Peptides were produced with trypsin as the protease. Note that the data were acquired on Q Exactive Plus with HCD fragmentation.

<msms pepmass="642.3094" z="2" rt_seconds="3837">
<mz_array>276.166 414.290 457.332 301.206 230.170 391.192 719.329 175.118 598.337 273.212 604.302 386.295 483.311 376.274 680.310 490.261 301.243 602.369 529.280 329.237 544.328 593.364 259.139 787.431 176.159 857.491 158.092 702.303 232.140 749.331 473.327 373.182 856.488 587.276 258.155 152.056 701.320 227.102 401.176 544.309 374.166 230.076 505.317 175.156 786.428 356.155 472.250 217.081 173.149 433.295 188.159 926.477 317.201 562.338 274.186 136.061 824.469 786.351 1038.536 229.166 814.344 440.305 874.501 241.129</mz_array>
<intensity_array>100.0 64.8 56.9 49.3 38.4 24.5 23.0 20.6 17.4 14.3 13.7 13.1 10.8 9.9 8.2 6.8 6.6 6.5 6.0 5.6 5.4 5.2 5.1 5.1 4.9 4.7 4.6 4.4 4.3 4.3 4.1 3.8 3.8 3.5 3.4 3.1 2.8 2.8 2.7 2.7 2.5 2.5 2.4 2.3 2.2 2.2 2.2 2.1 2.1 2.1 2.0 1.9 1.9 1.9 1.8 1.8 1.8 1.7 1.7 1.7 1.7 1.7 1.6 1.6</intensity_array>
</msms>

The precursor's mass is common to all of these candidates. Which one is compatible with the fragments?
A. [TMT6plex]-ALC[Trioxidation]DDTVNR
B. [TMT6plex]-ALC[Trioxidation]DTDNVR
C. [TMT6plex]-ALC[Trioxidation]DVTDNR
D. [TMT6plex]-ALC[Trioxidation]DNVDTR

It's D: [TMT6plex]-ALC[Trioxidation]DNVDTR.

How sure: probable
Ion assignments:
* 158.092 = y1-NH3
* 175.118 = y1
* 217.081 = internal DT
* 230.076 = internal DN
* 230.170 = tag ion
* 258.155 = y2-H2O
* 259.139 = y2-NH3
* 273.212 = a1
* 276.166 = y2
* 301.206 = b1
* 373.182 = y3-H2O
* 374.166 = y3-NH3
* 386.295 = a2
* 391.192 = y3
* 414.290 = b2
* 472.250 = y4-H2O
* 490.261 = y4
* 587.276 = y5-NH3
* 604.302 = y5
* 680.310 = b4
* 701.320 = y6-H2O
* 702.303 = y6-NH3
* 719.329 = y6